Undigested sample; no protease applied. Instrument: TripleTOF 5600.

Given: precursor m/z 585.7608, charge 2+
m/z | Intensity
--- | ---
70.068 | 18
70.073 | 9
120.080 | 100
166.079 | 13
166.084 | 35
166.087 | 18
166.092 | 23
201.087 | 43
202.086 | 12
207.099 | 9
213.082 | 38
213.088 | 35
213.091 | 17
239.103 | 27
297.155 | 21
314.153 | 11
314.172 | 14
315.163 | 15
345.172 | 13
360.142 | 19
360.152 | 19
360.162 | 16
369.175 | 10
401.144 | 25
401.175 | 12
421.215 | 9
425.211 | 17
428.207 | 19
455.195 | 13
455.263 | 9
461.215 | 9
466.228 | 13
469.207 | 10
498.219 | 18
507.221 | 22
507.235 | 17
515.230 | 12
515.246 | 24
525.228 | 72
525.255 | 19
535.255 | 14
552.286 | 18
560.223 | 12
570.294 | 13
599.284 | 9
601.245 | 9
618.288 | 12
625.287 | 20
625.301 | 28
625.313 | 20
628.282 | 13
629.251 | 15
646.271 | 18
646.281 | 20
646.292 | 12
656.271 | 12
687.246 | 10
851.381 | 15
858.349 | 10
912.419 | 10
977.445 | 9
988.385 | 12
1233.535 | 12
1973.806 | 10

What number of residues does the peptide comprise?
Residues: 10.

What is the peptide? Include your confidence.
1) AELNSMPDFF: very strong, 99%

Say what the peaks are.
immonium P (70.068) | immonium F (120.080) | y1 (166.087) | b2 (201.087) | LNS-18 internal (297.155) | b3 (314.172) | LNS internal (315.163) | PDF internal (360.152) | b4 (428.207) | b5-17 (498.219) | y4-18 (507.221) | b5 (515.246) | y4 (525.228) | a6 (618.288) | b6-18 (628.282) | b6-17 (629.251) | b6 (646.281) | y5 (656.271) | b8 (858.349) | b9-17 (988.385)

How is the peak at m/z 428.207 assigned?
m/z 428.207 corresponds to b4, i.e. the first 4 residues (AELN), charge 1+.